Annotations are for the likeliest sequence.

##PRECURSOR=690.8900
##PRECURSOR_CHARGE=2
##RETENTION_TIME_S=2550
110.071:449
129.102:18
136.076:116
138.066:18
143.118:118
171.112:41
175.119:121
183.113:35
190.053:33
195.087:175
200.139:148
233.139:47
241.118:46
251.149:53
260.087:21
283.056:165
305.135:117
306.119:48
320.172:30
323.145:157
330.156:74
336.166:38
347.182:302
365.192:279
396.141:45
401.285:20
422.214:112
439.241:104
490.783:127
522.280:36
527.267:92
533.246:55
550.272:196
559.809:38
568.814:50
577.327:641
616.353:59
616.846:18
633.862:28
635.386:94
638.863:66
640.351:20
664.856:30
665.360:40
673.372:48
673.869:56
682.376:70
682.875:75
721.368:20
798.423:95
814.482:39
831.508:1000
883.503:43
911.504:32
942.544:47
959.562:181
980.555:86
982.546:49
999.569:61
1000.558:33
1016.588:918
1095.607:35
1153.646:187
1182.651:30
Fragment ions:
imm H: 110.071
y_1: 175.119
int. HG: 195.087
a_2: 200.139
int. LH: 251.149
int. HGQ: 323.145
b_3-H2O: 347.182
b_3: 365.192
y_3: 401.285
b_4: 422.214
a_5: 522.280
b_5-NH3: 533.246
b_5: 550.272
y_10-NH3++: 568.814
y_10++: 577.327
y_11++: 633.862
y_5: 635.386
prec-NH3++: 682.376
prec-NH3++ iso1: 682.875
y_7-NH3: 814.482
y_7: 831.508
y_8-NH3: 942.544
y_8: 959.562
y_9-NH3: 999.569
y_9: 1016.588
y_10: 1153.646
Putative peptide: NLHGQPVSFLLR
Probability correct: 0.99
Also possible: none close
PTMs: none
Molecular formula: C63H101N19O16
Theoretical neutral mass: 1379.7674 Da
Intensity explained: 72%
From protein: Arginase-2, mitochondrial (ARG2, P78540)
Species: Homo sapiens
Precursor neutral mass: 1379.765 Da

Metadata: The material is from Homo sapiens. The technique used to fragment the peptides was HCD.